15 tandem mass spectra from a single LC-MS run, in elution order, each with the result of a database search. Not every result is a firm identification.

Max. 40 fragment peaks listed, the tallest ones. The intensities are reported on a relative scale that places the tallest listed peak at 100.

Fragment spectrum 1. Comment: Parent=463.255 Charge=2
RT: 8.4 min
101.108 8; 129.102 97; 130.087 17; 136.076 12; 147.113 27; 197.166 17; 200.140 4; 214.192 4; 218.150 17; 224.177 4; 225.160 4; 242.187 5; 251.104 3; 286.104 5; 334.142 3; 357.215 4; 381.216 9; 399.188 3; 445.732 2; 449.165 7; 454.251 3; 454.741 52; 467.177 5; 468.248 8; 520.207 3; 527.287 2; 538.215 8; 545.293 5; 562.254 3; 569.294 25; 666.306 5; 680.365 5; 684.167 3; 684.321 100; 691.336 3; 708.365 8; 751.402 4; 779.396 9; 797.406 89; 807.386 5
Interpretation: KIDTSYAK
Assignment confidence: very high, 99%
Modified residues: none; Molecular formula: C41H68N10O14; Bonds covered: 7 of 7; Measured neutral mass: 924.495 Da; Stretches of unproven order: none
Matched peaks: 684.321 = y6, 129.102 = y1-18, 797.406 = y7, 454.741 = prec-17(2+), 147.113 = y1, 569.294 = y5, 218.150 = y2, 130.087 = y1-17, 136.076 = imm Y, 779.396 = b7, 381.216 = y3, 101.108 = a1, 468.248 = y4, 708.365 = b6, 242.187 = b2, 666.306 = y6-18, 545.293 = b5, 680.365 = a6, 467.177 = internal DTSY, 751.402 = a7, 214.192 = a2, 200.140 = y2-18, 225.160 = b2-17, 224.177 = b2-18, 357.215 = b3, 691.336 = b6-17, 454.251 = prec-18(2+), 251.104 = internal SY, 527.287 = b5-18

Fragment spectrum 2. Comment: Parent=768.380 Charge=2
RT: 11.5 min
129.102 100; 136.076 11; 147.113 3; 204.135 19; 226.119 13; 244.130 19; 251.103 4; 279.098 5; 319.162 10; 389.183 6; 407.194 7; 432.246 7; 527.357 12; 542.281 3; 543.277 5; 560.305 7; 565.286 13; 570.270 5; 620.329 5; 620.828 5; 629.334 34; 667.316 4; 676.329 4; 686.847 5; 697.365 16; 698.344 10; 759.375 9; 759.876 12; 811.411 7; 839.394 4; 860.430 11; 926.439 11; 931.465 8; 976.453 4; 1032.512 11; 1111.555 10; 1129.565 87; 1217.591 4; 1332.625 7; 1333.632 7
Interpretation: YDKPTAYHQLDGK
Assignment confidence: very high, 99%
Modified residues: none; Molecular formula: C69H102N18O22; Bonds covered: 12 of 12; Measured neutral mass: 1534.745 Da; Stretches of unproven order: none
Matched peaks: 129.102 = y1-18, 1129.565 = y10, 629.334 = y11(2+), 204.135 = y2, 244.130 = internal DK, 697.365 = y6, 565.286 = y10(2+), 759.876 = prec-18(2+) 13C, 860.430 = y7, 136.076 = imm Y, 1032.512 = y9, 1111.555 = y10-18, 319.162 = y3, 759.375 = prec-18(2+), 931.465 = y8, 560.305 = y5, 432.246 = y4, 407.194 = b3, 1333.632 = b11 13C, 1332.625 = b11, 389.183 = b3-18, 620.828 = y11-18(2+) 13C, 570.270 = internal PTAYH, 686.847 = y12(2+), 543.277 = y5-17, 279.098 = b2, 620.329 = y11-18(2+), 976.453 = b8, 251.103 = a2, 839.394 = b7, 676.329 = b6, 1217.591 = b10, 147.113 = y1

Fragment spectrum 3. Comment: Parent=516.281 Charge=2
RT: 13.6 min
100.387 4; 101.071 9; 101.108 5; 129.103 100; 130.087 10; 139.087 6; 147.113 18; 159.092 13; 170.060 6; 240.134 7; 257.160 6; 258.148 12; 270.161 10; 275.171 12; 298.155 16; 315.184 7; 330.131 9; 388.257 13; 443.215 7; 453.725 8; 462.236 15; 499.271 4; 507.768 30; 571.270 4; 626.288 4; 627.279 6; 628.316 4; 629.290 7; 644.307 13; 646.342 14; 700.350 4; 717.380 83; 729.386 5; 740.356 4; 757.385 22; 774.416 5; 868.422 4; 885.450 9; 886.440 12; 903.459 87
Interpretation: KWAEELQK
Assignment confidence: very high, 99%
Modified residues: none; Molecular formula: C47H74N12O14; Bonds covered: 6 of 7; Measured neutral mass: 1030.547 Da; Stretches of unproven order: none
Matched peaks: 129.103 = y1-18, 903.459 = y7, 717.380 = y6, 507.768 = prec-17(2+), 757.385 = b6, 147.113 = y1, 298.155 = b2-17, 646.342 = y5, 644.307 = b5, 159.092 = imm W, 388.257 = y3, 258.148 = y2-17, 275.171 = y2, 886.440 = y7-17, 130.087 = y1-17, 885.450 = b7, 330.131 = internal AEE, 101.071 = imm Q, 315.184 = b2, 443.215 = internal AEEL, 257.160 = y2-18, 627.279 = b5-17, 101.108 = a1, 700.350 = y6-17, 740.356 = b6-17, 868.422 = b7-17

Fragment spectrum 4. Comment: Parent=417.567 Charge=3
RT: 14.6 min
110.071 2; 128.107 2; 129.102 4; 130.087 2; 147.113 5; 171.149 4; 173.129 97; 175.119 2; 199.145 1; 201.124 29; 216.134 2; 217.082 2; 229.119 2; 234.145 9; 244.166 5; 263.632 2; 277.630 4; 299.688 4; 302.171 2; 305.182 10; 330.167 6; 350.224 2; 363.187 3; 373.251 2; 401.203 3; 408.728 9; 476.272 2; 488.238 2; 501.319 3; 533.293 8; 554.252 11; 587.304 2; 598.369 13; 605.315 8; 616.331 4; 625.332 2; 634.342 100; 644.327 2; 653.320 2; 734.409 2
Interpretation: RMEHVPNVLR
Assignment confidence: high, 90%
Modified residues: none; Molecular formula: C53H91N19O14S; Bonds covered: 4 of 9; Measured neutral mass: 1249.679 Da; Stretches of unproven order: R1-H4, N7-L9
Matched peaks: 598.369 = y5, 554.252 = b4, 299.688 = y5(2+), 277.630 = b4(2+), 501.319 = y4, 653.320 = b5, 110.071 = imm H, 175.119 = y1

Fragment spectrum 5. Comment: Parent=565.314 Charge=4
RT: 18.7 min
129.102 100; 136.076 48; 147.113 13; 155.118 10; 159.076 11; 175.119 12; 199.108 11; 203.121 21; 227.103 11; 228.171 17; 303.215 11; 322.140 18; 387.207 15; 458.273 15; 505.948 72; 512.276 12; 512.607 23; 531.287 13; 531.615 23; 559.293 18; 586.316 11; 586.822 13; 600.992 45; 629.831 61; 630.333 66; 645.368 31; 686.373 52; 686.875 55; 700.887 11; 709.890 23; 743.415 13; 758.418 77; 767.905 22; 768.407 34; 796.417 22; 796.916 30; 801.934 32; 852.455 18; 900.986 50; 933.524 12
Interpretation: VKVMPTSPEVEKESLKESLK
Assignment confidence: high, 90%
Modified residues: none; Molecular formula: C99H172N24O33S; Bonds covered: 9 of 19; Measured neutral mass: 2257.227 Da; Stretches of unproven order: V1-K2, V3-M4, V10-K12, E13-L19
Matched peaks: 129.102 = y1-18, 758.418 = y13(2+), 505.948 = y13(3+), 900.986 = y16(2+), 600.992 = y16(3+), 801.934 = y14(2+), 645.368 = y11(2+), 709.890 = y12(2+), 852.455 = y15(2+), 228.171 = b2, 743.415 = b7, 586.822 = y10-18(2+), 147.113 = y1, 933.524 = y8, 700.887 = y12-18(2+), 155.118 = b3-18(2+)

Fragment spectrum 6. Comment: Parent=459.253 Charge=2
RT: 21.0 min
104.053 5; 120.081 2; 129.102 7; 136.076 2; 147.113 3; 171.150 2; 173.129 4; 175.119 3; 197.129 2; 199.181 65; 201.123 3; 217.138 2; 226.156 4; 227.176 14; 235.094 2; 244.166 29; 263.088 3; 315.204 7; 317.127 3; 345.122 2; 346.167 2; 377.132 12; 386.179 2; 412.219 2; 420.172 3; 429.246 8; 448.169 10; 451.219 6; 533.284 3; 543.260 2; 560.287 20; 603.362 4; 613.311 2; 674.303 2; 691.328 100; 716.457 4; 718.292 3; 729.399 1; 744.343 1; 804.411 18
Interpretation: LIMMNAPK
Assignment confidence: very high, 99%
Modified residues: none; Molecular formula: C40H72N10O10S2; Bonds covered: 7 of 7; Measured neutral mass: 916.491 Da; Stretches of unproven order: none
Matched peaks: 691.328 = y6, 199.181 = a2, 244.166 = y2, 560.287 = y5, 804.411 = y7, 227.176 = b2, 377.132 = internal MMN, 448.169 = internal MMNA, 429.246 = y4, 315.204 = y3, 129.102 = y1-18, 104.053 = imm M, 226.156 = y2-18, 317.127 = internal MNA, 147.113 = y1, 263.088 = internal MM, 674.303 = y6-17, 543.260 = y5-17, 235.094 = internal MM-28, 346.167 = y6(2+), 412.219 = y4-17

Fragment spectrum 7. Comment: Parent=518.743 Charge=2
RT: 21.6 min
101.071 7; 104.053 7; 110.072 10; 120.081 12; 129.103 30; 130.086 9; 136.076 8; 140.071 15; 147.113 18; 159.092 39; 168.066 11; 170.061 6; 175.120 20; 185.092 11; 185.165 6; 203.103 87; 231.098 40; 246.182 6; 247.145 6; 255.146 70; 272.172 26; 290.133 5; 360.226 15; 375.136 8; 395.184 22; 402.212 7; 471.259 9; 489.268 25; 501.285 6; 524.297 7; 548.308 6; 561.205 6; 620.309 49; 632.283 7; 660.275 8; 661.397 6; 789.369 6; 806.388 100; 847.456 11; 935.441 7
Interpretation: TEWMENVK
Assignment confidence: very high, 99%
Modified residues: none; Molecular formula: C45H69N11O15S; Bonds covered: 6 of 7; Measured neutral mass: 1035.471 Da; Stretches of unproven order: T1-E2
Matched peaks: 806.388 = y6, 203.103 = a2, 620.309 = y5, 231.098 = b2, 159.092 = imm W, 129.103 = y1-18, 489.268 = y4, 395.184 = y6-17(2+), 147.113 = y1, 360.226 = y3, 130.086 = y1-17, 471.259 = y4-18, 375.136 = internal MEN, 104.053 = imm M, 789.369 = y6-17, 246.182 = y2

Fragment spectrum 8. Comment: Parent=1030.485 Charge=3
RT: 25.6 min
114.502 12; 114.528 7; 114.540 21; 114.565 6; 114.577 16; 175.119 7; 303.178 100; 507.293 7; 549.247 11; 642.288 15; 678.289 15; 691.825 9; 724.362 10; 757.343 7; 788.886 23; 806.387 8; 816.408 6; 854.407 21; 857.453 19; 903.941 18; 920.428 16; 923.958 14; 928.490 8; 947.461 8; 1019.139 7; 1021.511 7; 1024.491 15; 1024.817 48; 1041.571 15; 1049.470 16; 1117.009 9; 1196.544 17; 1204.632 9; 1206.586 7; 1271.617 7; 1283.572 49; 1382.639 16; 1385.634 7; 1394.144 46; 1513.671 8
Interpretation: IAGRESKDAIYNEEMVSFENKEMDQR
Assignment confidence: very high, 99%
Modified residues: none; Molecular formula: C129H205N37O47S2; Bonds covered: 16 of 25; Measured neutral mass: 3088.433 Da; Stretches of unproven order: I1-D8, N12-E13, M23-D24
Matched peaks: 303.178 = y2, 1283.572 = y10, 1024.817 = prec-17(3+), 1394.144 = b24(2+), 788.886 = b14(2+), 854.407 = b15(2+), 857.453 = b8, 903.941 = b16(2+), 1196.544 = y9, 1382.639 = y11, 1049.470 = y8, 920.428 = y7, 678.289 = y5, 642.288 = y10(2+), 1024.491 = prec-18(3+), 1041.571 = b10, 549.247 = y4, 724.362 = b13(2+), 1117.009 = y18(2+), 691.825 = y11(2+), 1204.632 = b11, 1513.671 = y12, 806.387 = y6, 947.461 = b17(2+), 928.490 = b9, 1385.634 = b24-17(2+), 757.343 = y12(2+), 1206.586 = b21(2+), 175.119 = y1

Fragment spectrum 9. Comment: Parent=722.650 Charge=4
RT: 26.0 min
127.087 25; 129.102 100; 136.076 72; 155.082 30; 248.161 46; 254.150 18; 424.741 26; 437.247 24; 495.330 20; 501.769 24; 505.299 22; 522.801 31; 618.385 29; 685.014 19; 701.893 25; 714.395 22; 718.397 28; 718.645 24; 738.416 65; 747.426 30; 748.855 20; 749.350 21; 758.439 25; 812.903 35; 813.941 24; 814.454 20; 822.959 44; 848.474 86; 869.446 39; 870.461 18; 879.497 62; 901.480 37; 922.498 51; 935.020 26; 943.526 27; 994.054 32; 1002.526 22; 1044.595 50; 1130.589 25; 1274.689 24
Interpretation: GPVKINEYTQIELKTEPVTELKETK
Assignment confidence: very high, 99%
Modified residues: none; Molecular formula: C129H215N31O43; Bonds covered: 17 of 24; Measured neutral mass: 2886.571 Da; Stretches of unproven order: G1-P2, K4-I5, N6-E7, T15-E16, P17-V18, K22-E23, T24-K25
Matched peaks: 129.102 = y1-18, 848.474 = y7, 136.076 = imm Y, 738.416 = b7, 879.497 = y15(2+), 922.498 = b16(2+), 1044.595 = y9, 248.161 = y2, 822.959 = y14(2+), 901.480 = b8, 994.054 = y17(2+), 522.801 = y9(2+), 155.082 = b2, 747.426 = y6, 618.385 = y5, 718.397 = prec-17(4+), 943.526 = y16(2+), 935.020 = y16-17(2+), 424.741 = y7(2+), 758.439 = y13(2+), 127.087 = a2, 1130.589 = b10, 701.893 = y12(2+), 501.769 = b9(2+), 1274.689 = y11, 718.645 = prec-17(4+) 13C, 714.395 = b19(3+), 505.299 = y4, 1002.526 = b9, 495.330 = b5, 254.150 = b3

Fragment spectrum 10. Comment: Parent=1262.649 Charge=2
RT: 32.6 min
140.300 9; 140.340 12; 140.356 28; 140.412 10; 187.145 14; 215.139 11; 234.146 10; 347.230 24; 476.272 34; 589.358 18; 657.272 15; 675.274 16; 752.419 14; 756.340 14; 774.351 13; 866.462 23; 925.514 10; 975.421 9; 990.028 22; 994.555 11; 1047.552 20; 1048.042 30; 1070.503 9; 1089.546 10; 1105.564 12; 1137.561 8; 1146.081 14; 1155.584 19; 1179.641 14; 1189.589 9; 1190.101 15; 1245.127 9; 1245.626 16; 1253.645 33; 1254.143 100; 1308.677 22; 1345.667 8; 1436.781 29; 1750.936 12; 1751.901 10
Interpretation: TLTDDEVNSIKENAKNYLELSK
Assignment confidence: very high, 99%
Modified residues: none; Molecular formula: C108H178N28O41; Bonds covered: 17 of 21; Measured neutral mass: 2523.283 Da; Stretches of unproven order: T1-L2, T3-D4, N8-S9, N13-A14
Matched peaks: 1254.143 = prec-17(2+), 476.272 = y4, 1253.645 = prec-18(2+), 1436.781 = y12, 347.230 = y3, 866.462 = y7, 990.028 = y17(2+), 1308.677 = y11, 1047.552 = y18(2+), 1155.584 = y20(2+), 589.358 = y5, 675.274 = b6, 657.272 = b6-18, 1190.101 = b21(2+) 13C, 752.419 = y6, 1179.641 = y10, 187.145 = a2, 1146.081 = b20(2+), 756.340 = b7-18, 774.351 = b7, 1750.936 = y15, 215.139 = b2, 994.555 = y8, 1089.546 = b19(2+), 925.514 = y16(2+), 234.146 = y2, 1189.589 = b21(2+), 975.421 = b9, 1070.503 = b10-18, 1137.561 = b20-17(2+), 1345.667 = b12

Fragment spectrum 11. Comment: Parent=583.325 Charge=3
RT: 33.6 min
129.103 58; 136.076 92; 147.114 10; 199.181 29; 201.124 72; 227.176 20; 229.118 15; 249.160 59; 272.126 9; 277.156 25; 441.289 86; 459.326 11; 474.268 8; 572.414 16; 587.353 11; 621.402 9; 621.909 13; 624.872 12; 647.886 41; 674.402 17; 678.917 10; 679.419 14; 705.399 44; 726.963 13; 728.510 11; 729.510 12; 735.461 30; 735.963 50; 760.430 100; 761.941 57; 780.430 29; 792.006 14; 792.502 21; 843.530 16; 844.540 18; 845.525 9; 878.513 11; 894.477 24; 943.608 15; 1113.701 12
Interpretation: DLGDVLEKYKIVAER
Assignment confidence: high, 90%
Modified residues: none; Molecular formula: C78H130N20O25; Bonds covered: 6 of 14; Measured neutral mass: 1746.953 Da; Stretches of unproven order: D1-L2, G3-D4, L6-K8, Y9-K10, V12-R15
Matched peaks: 760.430 = y13(2+), 136.076 = imm Y, 201.124 = a2, 674.402 = y11(2+), 229.118 = b2, 624.872 = y10(2+), 587.353 = y5, 878.513 = y7, 272.126 = internal GDV, 474.268 = y4

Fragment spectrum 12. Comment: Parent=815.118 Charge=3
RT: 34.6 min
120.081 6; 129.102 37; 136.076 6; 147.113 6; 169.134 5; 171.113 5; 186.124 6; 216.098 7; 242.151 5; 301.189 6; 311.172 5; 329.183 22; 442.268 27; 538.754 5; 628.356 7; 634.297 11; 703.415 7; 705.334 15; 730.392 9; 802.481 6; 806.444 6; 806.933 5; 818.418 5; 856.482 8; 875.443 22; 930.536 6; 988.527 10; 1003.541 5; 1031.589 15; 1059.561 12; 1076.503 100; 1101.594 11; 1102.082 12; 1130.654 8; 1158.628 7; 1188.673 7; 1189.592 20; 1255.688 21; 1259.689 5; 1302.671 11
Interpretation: KIADLSLDFGKPVALGIAGPGM[+15.9949]TR
Assignment confidence: very high, 99%
Modified residues: oxidation on M22; Molecular formula: C109H183N29O32S; Bonds covered: 12 of 23; Measured neutral mass: 2442.332 Da; Stretches of unproven order: K1-I2, A3-S6, L7-D8, G10-K11, G19-R24
Matched peaks: 875.443 = y9, 1255.688 = y13, 705.334 = y7, 1059.561 = y11, 634.297 = y6, 1101.594 = y22(2+), 988.527 = y10, 856.482 = b8, 1158.628 = y12, 628.356 = b6, 1188.673 = b11, 120.081 = imm F, 818.418 = y8, 1003.541 = b9, 242.151 = internal ALG
Likely co-fragmented peptide: NTLLIPFNDEEAVR, 2+, precursor 815.93. Ions: 216.098 = b2, 329.183 = b3, 442.268 = b4, 1076.503 = y9, 1189.592 = y10, 1302.671 = y11

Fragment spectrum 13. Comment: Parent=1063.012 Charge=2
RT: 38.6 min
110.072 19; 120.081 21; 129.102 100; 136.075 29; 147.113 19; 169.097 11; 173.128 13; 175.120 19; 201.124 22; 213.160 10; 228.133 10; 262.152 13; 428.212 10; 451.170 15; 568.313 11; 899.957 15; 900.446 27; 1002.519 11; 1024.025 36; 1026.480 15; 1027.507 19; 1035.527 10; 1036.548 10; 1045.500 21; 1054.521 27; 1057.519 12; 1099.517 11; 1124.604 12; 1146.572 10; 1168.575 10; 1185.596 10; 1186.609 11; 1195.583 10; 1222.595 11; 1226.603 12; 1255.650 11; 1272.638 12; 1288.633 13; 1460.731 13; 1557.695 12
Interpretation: YYKLDSESIAETVMNAYK
Assignment confidence: high, 90%
Modified residues: none; Molecular formula: C95H145N21O32S; Bonds covered: 5 of 17; Measured neutral mass: 2124.009 Da; Stretches of unproven order: K3-L4, D5-E7, S8-I9, A10-Y17
Matched peaks: 129.102 = y1-18, 136.075 = imm Y, 147.113 = y1, 899.957 = y16(2+), 1026.480 = y9, 1557.695 = y14, 1226.603 = y11, 568.313 = b4, 1099.517 = b9

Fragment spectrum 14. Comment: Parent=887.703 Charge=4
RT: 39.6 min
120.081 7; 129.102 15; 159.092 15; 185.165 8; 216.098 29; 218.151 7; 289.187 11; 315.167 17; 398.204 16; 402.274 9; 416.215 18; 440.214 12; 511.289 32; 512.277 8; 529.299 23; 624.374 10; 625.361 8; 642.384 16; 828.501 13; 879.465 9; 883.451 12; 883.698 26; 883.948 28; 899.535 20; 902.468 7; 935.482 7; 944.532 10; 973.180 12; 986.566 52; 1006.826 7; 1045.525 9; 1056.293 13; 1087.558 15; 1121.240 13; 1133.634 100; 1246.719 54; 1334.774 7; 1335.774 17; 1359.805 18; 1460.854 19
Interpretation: WTDEVLVLHEVLEIEKERAEAYSMTGKTDR
Assignment confidence: low, 60%
Measured neutral mass: 3546.783 Da
Matched peaks: 883.948 = prec-17(4+) 13C2, 883.698 = prec-17(4+) 13C, 1087.558 = y28(3+), 159.092 = imm W, 1121.240 = y29(3+), 883.451 = prec-17(4+), 973.180 = y25(3+), 935.482 = y24(3+), 902.468 = y23(3+)
Likely co-fragmented peptide: TNVTLIFSANQALLAAK, 2+, precursor 888.01. Ions: 216.098 = b2, 218.151 = y2, 289.187 = y3, 315.167 = b3, 402.274 = y4, 416.215 = b4, 529.299 = b5, 642.384 = b6, 828.501 = y8, 899.535 = y9, 986.566 = y10, 1133.634 = y11, 1246.719 = y12, 1359.805 = y13, 1460.854 = y14

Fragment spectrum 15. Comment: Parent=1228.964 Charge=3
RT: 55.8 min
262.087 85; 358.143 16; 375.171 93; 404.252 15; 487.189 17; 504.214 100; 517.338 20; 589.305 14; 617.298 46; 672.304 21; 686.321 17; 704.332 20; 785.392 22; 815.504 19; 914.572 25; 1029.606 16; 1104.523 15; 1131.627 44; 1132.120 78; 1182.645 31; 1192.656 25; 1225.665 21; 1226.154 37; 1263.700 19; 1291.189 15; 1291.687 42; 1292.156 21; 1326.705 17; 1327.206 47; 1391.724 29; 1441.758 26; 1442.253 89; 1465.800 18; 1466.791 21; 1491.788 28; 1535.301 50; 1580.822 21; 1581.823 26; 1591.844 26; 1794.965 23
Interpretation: M[+15.9949]NLELSVTEAMSTPVATVTLDTTAYDVANILKEK
Assignment confidence: very high, 99%
Modified residues: oxidation on M1; Molecular formula: C159H266N38O57S2; Bonds covered: 20 of 33; Measured neutral mass: 3683.870 Da; Stretches of unproven order: M1-N2, T8-E9, S12-T13, P14-V18, T19-L20, A28-I30, K32-K34
Matched peaks: 504.214 = b4, 375.171 = b3, 262.087 = b2, 1132.120 = y21(2+) 13C, 1327.206 = y25(2+) 13C, 617.298 = b5, 1131.627 = y21(2+), 1291.687 = y24(2+) 13C, 1581.823 = y14 13C, 1441.758 = y27(2+), 1192.656 = y10, 914.572 = y8, 1794.965 = y16, 785.392 = b7-18, 1580.822 = y14, 1225.665 = y23(2+), 1466.791 = y13 13C, 704.332 = b6, 517.338 = y4, 1263.700 = y11, 815.504 = y7, 1465.800 = y13, 686.321 = b6-18, 1326.705 = y25(2+), 487.189 = b4-17, 1029.606 = y9, 358.143 = b3-17, 1291.189 = y24(2+), 1104.523 = b10, 404.252 = y3, 589.305 = a5

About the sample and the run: The study covers Nitratidesulfovibrio vulgaris str. Hildenborough and Methanococcus maripaludis S2. The sample: treatment: monoculture; material: whole cells; medium: CCMA medium, anaerobic, 37 °C; time: stationary phase. Digest: trypsin. Mass spectrometer Orbitrap Exploris 480, fragmentation HCD.